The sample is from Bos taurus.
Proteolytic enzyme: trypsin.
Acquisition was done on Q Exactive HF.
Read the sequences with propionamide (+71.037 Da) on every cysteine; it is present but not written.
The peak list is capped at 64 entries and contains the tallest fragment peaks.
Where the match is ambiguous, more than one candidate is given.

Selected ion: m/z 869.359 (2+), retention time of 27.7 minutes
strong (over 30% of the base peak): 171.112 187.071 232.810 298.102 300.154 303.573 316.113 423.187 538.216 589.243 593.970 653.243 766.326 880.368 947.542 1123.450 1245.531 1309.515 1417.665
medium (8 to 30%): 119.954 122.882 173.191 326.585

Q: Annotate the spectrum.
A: 423.187 -> y3, 538.216 -> y4, 653.243 -> y5, 766.326 -> y6, 880.368 -> y7, 1123.450 -> y9, 1309.515 -> y11, 171.112 -> b2, 300.154 -> b3, 589.243 -> y5-CH4SO, 187.071 -> internal-GE, 298.102 -> internal-GEE-H2O, 316.113 -> internal-GEE

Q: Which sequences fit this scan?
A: LGEEGEDQNLDDM[+15.9949]EK (prob. 99%)

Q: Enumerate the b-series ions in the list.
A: b2 and b3.